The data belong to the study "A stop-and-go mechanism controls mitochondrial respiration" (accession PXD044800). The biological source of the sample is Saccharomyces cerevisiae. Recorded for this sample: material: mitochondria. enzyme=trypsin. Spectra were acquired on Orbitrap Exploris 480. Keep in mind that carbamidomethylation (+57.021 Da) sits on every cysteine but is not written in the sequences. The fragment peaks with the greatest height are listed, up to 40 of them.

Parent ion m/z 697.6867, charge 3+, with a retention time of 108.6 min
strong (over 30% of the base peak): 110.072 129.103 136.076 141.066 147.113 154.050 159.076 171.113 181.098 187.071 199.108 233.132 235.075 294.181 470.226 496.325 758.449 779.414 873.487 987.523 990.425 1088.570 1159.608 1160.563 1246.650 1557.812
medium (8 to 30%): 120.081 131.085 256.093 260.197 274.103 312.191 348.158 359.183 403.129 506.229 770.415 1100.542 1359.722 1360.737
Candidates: {"GESM[Oxidation]LPTLSATNDYVHVLK": 0.99}
Modifications: oxidation on M4 | Formula: C91H147N23O31S | Monoisotopic mass: 2090.0354 Da | Matched intensity: 79% | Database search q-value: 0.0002 | Protein's organism: Saccharomyces cerevisiae | Precursor neutral mass: 2090.038 Da | Stretches of unproven order: G1-E2, M4-L5, P6-T7, Y14-V15, H16-V17
Marked peaks: imm(H) at 110.072; y1-H2O+ at 129.103; imm(Y) at 136.076; y1+ at 147.113; a2+ at 159.076; int(PT-CO) at 171.113; int(PT-H2O) at 181.098; b2+ at 187.071; int(PT) at 199.108; int(SM[Oxidation]) at 235.075; b3-H2O+ at 256.093; y2+ at 260.197; b3+ at 274.103; int(LPT-H2O) at 294.181; int(LPT) at 312.191; int(SM[Oxidation]L) at 348.158; b4-H2O+ at 403.129; b5-CH4SO+ at 470.226; y4+ at 496.325; y6+ at 758.449; y14-H2O++ at 770.415; y14++ at 779.414; y7+ at 873.487; y8+ at 987.523; y9+ at 1088.570; y10+ at 1159.608; y11+ at 1246.650; y12+ at 1359.722; y14+ at 1557.812